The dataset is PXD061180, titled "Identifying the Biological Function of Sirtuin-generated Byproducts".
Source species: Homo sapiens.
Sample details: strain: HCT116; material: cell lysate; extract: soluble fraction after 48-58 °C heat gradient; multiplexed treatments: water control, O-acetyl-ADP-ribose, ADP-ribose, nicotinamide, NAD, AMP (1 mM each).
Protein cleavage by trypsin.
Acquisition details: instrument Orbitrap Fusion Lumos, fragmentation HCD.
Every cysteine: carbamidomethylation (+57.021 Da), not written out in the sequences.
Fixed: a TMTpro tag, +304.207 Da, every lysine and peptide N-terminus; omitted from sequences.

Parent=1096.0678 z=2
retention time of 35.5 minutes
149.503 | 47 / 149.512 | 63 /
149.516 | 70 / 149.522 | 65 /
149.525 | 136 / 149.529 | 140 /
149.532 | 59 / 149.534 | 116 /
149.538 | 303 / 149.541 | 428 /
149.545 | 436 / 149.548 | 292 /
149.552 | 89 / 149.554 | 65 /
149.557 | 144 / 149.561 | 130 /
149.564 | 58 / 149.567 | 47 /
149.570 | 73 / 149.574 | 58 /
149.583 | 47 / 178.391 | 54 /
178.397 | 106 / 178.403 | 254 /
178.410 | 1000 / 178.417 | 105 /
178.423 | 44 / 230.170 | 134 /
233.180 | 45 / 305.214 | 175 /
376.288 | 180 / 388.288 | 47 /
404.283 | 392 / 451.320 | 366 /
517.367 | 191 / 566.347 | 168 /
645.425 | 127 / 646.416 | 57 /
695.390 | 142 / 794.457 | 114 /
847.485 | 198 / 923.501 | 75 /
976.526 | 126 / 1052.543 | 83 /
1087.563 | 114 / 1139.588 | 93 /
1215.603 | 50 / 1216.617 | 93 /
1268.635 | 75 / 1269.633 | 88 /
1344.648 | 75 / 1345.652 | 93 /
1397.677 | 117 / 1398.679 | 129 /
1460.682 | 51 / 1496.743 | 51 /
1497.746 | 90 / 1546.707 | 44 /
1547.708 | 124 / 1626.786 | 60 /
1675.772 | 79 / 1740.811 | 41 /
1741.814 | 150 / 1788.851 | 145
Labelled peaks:
* 451.320 = y1 +K
* 566.347 = y2 +D
* 695.390 = y3 +E
* 794.457 = y4 +V
* 923.501 = y5 +E
* 1052.543 = y6 +E
* 1215.603 = y7 +Y
* 1344.648 = y8 +E
* 1546.707 = y10 +SD
* 404.283 = b1 +V
* 517.367 = b2 +L
* 645.425 = b3 +Q
* 847.485 = b5 +SD
* 976.526 = b6 +E
* 1139.588 = b7 +Y
* 1268.635 = b8 +E
* 1397.677 = b9 +E
* 1496.743 = b10 +V
* 1740.811 = b12 +ED
* 376.288 = a1
* 305.214 = tag ion
* 1269.633 = b8 isotope
* 1345.652 = y8 isotope
* 1398.679 = b9 isotope
* 1497.746 = b10 isotope
Best match: VLQSDEYEEVEDK
How sure: 0.99
Elemental formula: C83[13C]14H153N17[15N]4O35 | Calculated mass: 2190.1189 Da | Precursor mass error: +1.0 ppm | Explained intensity: 37% | Cleavages seen: 11 of 12 | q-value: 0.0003 | Protein match: Importin-8 (IPO8, O15397) | Protein positions: 592-604 | Organism: Homo sapiens